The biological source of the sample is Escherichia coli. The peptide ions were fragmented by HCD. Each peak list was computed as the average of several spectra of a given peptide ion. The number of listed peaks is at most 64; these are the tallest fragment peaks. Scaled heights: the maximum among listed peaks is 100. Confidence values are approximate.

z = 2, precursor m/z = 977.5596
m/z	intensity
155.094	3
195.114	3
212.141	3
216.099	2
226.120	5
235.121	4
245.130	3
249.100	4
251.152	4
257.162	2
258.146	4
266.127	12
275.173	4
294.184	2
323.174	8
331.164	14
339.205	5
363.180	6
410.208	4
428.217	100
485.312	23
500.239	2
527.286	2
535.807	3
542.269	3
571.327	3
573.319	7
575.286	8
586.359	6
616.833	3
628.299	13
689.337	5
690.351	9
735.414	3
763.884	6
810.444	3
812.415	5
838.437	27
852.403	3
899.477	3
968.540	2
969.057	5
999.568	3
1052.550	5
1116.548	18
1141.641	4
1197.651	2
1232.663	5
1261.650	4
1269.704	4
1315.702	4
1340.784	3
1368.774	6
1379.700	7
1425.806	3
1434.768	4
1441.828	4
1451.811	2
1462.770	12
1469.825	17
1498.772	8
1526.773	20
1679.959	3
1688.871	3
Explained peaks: y2 +QK 275.17, y4 +PL 485.31, y5 +T 586.36, b9 999.57, b10^2 +A 535.81, b11 +A 1141.64, b11^2 571.33, b12 +Q 1269.70, b13 +V 1368.77, b14 +T 1469.83, b14^2 735.41, b16 +PL 1679.96, y2-H2O 257.16, y2-NH3 258.15, b14-H2O 1451.81, a13 1340.78, a14 1441.83, p-NH3^2 969.06, internal-PLQ 339.21
Proposed sequence: AVLRAPVYEAAQVTPLQK, 0.90
Mods: none; Molecular formula: C89H148N24O25; Matched intensity: 22%; Bonds covered: 7 of 17; Residues whose order the peaks leave open: A1-E9, P15-L16, Q17-K18